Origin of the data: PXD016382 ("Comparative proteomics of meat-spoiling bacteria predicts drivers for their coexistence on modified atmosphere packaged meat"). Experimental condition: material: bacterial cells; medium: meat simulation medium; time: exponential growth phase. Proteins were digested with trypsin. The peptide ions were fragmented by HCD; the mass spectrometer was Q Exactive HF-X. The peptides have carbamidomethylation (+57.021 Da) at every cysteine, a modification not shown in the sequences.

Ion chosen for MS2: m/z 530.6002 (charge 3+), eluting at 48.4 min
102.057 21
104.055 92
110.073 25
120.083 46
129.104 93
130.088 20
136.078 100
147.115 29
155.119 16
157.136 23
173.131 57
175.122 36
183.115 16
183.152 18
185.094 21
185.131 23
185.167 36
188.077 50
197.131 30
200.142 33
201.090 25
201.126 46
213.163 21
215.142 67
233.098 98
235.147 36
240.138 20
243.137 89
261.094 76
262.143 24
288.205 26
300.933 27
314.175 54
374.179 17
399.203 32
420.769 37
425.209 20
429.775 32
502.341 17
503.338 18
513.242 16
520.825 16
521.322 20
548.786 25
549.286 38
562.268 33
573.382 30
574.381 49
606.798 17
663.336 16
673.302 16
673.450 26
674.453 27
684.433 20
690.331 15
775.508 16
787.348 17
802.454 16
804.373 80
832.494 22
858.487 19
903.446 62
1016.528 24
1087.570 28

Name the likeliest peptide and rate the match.
MELEALVNQYHDK, 99%

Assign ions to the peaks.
[(136.08, "Imm-Y"), (233.10, "a2"), (129.10, "y1-18"), (104.06, "Imm-M"), (804.37, "y6"), (261.09, "b2"), (903.45, "y7"), (314.18, "internal LEA"), (562.27, "y4"), (399.20, "y3"), (147.12, "y1"), (1087.57, "y9"), (110.07, "Imm-H"), (262.14, "y2"), (1016.53, "y8"), (102.06, "Imm-E"), (130.09, "y1-17"), (374.18, "b3"), (787.35, "y6-17"), (673.30, "y5-17"), (690.33, "y5")]

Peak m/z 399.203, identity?
The peak at m/z 399.203 comes from y3, that is, the last 3 residues (HDK), charge 1+.

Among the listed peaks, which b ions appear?
b2 and b3.